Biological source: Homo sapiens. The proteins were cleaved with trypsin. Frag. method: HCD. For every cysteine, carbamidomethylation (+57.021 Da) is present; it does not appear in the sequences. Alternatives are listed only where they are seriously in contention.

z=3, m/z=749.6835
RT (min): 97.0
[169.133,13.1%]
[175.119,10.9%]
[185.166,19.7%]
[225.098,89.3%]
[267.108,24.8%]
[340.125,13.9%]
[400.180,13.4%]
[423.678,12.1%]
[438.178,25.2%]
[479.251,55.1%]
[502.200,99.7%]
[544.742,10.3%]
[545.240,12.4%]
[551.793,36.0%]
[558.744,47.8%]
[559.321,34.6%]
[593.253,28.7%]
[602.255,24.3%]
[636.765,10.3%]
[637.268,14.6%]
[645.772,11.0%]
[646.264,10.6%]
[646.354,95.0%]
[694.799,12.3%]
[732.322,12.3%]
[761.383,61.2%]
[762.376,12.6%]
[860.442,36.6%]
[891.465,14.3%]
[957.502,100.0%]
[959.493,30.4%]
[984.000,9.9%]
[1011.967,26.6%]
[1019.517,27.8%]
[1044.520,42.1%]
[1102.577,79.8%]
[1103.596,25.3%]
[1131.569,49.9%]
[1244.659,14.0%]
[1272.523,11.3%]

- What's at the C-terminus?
  Arginine [R].

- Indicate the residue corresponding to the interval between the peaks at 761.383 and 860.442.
  That is a gap of 99.059, so it matches valine (V) (residue mass 99.068).

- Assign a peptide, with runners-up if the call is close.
  SHDFYSHELSSPVDSPSSLR
Reliability: confident

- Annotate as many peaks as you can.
  - y9, 957.502
- b8 2+, 502.200
- y6, 646.354
- b2, 225.098
- y7, 761.383
- y9 2+, 479.251
- y11, 1131.569
- b9 2+, 558.744
- y10, 1044.520
- y8, 860.442
- y5, 559.321
- b10-H2O 2+, 593.253
- y18 2+, 1011.967
- internal-HE, 267.108
- b10 2+, 602.255
- b11-H2O 2+ isotope, 637.268
- y12, 1244.659
- b3, 340.125
- b11-H2O, 1272.523
- b11 2+, 645.772
- y1, 175.119
- b11-H2O 2+, 636.765

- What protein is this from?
  Mitogen-activated protein kinase kinase kinase 1 (MAP3K1, Q13233), residues 497 to 516.

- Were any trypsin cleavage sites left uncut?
  Missed cleavages: none.